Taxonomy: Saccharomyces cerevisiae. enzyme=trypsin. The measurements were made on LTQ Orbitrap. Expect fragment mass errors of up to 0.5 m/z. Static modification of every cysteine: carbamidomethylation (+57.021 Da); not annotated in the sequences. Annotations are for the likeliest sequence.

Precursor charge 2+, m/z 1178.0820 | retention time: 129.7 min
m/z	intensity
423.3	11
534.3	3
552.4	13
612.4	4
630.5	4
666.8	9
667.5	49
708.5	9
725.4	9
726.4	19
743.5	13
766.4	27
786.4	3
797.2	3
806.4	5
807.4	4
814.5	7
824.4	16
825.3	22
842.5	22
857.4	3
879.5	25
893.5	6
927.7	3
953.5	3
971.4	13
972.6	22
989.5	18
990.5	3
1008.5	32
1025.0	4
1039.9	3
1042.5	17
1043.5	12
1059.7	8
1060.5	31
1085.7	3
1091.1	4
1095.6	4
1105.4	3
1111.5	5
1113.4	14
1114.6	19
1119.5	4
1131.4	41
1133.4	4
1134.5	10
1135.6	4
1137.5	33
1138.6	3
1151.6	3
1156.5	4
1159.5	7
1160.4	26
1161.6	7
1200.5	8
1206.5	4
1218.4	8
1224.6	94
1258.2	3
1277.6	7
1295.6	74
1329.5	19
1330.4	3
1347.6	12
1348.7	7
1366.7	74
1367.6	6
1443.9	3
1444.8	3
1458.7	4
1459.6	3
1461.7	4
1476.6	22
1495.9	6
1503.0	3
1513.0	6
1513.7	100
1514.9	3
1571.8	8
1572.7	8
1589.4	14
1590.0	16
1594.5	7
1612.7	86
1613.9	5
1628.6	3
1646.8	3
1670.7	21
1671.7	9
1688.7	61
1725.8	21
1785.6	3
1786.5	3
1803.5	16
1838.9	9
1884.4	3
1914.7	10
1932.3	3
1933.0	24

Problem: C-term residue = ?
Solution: Lysine (K).

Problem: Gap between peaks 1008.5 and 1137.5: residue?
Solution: Gap: 129.0 | Match: glutamate (E) | Residue mass: 129.0

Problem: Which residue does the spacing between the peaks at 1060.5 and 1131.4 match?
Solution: The step is 70.9; alanine (A) has residue mass 71.0 and matches it.

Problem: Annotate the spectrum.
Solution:
mz,ion
423.3,y3
534.3,y4-18
552.4,y4
667.5,y5
725.4,b7-18
726.4,b7-17
743.5,b7
766.4,y6
814.5,a8
824.4,b8-18
825.3,b8-17
842.5,b8
879.5,y7
971.4,b9-18
972.6,b9-17
989.5,b9
1008.5,y8
1042.5,b10-18
1043.5,b10-18+i
1060.5,b10
1114.6,b11-17
1119.5,y9-18
1131.4,b11
1137.5,y9
1138.6,y9+i
1200.5,b12-18
1206.5,y10-18
1224.6,y10
1277.6,y11-18
1295.6,y11
1347.6,b13
1366.7,y12
1367.6,y12+i
1458.7,b14-18
1476.6,b14
1513.7,y13
1514.9,y13+i
1571.8,b15-18
1612.7,y14
1688.7,b16
1725.8,y15
1838.9,y16
1933.0,b18

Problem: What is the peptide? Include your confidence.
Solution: GENTDLIVFAASEELVDEYLK (prob. 99%)

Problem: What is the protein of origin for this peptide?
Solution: Restriction of telomere capping protein 3 (RTC3, P38804), residues 11 to 31.